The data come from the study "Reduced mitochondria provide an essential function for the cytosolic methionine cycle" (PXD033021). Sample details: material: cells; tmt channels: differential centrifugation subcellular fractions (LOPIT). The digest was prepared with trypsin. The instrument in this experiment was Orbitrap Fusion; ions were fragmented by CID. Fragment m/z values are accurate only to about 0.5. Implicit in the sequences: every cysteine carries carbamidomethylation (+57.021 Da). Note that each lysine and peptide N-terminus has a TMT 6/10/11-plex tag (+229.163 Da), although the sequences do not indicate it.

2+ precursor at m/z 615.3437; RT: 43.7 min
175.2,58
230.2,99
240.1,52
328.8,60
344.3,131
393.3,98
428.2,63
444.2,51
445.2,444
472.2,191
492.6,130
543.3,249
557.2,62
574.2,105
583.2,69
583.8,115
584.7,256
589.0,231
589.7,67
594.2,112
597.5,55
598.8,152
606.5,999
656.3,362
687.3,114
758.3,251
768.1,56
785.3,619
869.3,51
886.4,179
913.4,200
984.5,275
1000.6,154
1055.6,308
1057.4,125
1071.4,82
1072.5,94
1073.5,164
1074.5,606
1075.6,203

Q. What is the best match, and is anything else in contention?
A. NQALEQAAR (high, 99%)

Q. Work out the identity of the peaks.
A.
- y1, 175.2
- y4, 445.2
- y5, 574.2
- y6, 687.3
- y7, 758.3
- y8, 886.4
- b2, 472.2
- b3, 543.3
- b4, 656.3
- b5, 785.3
- b6, 913.4
- b7, 984.5
- b8, 1055.6
- y4-NH3, 428.2
- y5-NH3, 557.2
- y8-NH3, 869.3
- a2, 444.2
- b1 or y6 2+, 344.3
- p-H2O 2+, 606.5

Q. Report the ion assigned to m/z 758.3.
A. That's y7 at m/z 758.3, in other words the last 7 residues (ALEQAAR), charge 1+.

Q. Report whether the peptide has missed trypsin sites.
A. There are none.